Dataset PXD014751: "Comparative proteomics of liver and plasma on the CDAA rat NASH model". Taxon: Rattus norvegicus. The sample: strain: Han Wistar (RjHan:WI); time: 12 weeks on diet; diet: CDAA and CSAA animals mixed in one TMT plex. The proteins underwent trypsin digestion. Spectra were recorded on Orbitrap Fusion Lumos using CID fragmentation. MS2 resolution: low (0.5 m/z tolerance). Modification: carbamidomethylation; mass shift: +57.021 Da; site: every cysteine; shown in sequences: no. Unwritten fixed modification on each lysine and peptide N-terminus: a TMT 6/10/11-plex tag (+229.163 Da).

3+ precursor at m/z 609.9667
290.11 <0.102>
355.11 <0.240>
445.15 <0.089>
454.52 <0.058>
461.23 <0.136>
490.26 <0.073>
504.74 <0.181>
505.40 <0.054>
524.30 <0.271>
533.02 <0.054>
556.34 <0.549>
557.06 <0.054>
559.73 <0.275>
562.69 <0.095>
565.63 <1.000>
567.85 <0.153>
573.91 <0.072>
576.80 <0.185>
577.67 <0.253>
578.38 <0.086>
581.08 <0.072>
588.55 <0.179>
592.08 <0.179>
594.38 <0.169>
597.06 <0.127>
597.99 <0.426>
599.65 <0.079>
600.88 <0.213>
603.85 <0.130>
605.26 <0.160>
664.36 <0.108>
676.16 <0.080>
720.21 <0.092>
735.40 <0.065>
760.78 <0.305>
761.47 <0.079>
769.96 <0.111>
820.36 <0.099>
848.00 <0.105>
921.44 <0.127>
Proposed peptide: FSTVAGESGSADTVRD
Certainty: 99%
Elemental formula: C73[13C]4H123N20[15N]O30
Calculated mass: 1826.8849 Da
Share of listed intensity explained: 35%
Backbone bonds with an ion: 10 of 15
Termini: one end was not made by the enzyme
Order taken from the database: F1-V4, G6-E7, G9-S10
Assignments: 290.11 -> y2; 445.15 -> y9-H2O^2+; 454.52 -> y9^2+; 490.26 -> y4; 504.74 -> b8^2+; 524.30 -> b9-H2O^2+; 567.85 -> b10-H2O^2+; 573.91 -> y12-H2O^2+; 576.80 -> b10^2+; 605.26 -> y5; 664.36 -> b4; 676.16 -> y6; 720.21 -> b13^2+; 735.40 -> b5; 760.78 -> b14-H2O^2+; 769.96 -> b14^2+; 820.36 -> y8; 848.00 -> b15^2+; 921.44 -> b7